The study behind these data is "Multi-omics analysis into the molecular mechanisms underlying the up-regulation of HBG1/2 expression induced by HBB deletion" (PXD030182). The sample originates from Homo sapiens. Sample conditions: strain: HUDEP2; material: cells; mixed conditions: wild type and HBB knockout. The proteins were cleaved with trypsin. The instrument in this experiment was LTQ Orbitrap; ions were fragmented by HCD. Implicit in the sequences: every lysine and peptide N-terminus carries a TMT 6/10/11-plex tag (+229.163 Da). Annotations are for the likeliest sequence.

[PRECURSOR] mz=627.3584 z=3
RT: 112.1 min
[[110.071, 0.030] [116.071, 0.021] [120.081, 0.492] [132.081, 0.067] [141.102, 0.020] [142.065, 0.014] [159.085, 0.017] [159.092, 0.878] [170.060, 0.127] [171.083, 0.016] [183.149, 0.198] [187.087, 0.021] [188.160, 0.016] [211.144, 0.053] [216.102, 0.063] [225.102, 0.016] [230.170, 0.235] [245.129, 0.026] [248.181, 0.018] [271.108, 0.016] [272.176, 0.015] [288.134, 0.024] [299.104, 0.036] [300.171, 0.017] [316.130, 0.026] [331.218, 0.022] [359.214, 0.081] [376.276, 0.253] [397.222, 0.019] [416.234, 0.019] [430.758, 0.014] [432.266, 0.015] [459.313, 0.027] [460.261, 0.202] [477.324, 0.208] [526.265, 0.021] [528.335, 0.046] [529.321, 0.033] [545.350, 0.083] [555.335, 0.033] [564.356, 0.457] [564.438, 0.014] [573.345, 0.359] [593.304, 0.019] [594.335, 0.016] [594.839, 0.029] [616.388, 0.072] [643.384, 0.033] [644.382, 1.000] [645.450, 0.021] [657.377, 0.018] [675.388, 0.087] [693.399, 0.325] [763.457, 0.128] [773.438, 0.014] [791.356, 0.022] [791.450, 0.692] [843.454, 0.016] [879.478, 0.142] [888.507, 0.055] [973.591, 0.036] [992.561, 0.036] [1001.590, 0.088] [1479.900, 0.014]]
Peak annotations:
376.276 → y1
477.324 → y2
564.356 → y3
693.399 → y4
879.478 → y5
992.561 → y6
359.214 → b1
460.261 → b2
573.345 → b3
644.382 → b4
791.450 → b5
888.507 → b6
1001.590 → b7
459.313 → y2-H2O
675.388 → y4-H2O
555.335 → b3-H2O
773.438 → b5-H2O
331.218 → a1
432.266 → a2
545.350 → a3
616.388 → a4
763.457 → a5
973.591 → a7
183.149 → int PL-CO
211.144 → int PL
245.129 → int FP
272.176 → int LW-CO
288.134 → int WE-CO
300.171 → int LW
316.130 → int WE
397.222 → int PLW
526.265 → int PLWE
120.081 → imm(F)
159.092 → imm(W)
230.170 → whole tag
Candidate sequences:
- ETLAFPLWESTK [0.99]
PTMs: only the fixed ones
Elemental formula: C83[13C]8H140N16[15N]2O24
Backbone bonds with an ion: 11 of 11
Protein's organism: Homo sapiens
Order not shown by the fragments: none